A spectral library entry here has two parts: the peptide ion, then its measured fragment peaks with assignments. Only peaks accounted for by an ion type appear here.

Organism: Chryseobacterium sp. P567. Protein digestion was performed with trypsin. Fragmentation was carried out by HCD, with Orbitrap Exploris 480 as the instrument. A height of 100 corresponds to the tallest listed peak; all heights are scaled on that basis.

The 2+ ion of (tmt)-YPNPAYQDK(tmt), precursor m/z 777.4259
136.076 2 imm(Y)
169.097 4 int PA
184.108 2 int PN-CO
212.103 13 int PN
230.170 100 whole tag
332.161 3 int PAY
363.167 3 int AYQ
365.239 40 a1
376.276 45 y1
380.192 4 int PNPA
393.234 76 b1
460.218 2 int PAYQ
475.761 12 y6^2
490.286 4 b2
491.302 15 y2
543.255 3 int PNPAY
575.245 5 int PAYQD
576.335 6 a3
581.308 5 y8^2
602.337 2 y3-NH3
604.329 22 b3
619.361 19 y3
744.424 3 a5
768.417 4 p-H2O^2
768.909 8 p-NH3^2
772.418 8 b5
782.423 23 y4
853.461 8 y5
907.490 3 a6
935.483 6 b6
950.513 48 y6
1047.533 3 y7-NH3
1063.539 3 b7
1064.555 8 y7
1144.584 3 y8-NH3
1161.610 72 y8
1178.567 11 b8
Probability correct: 0.90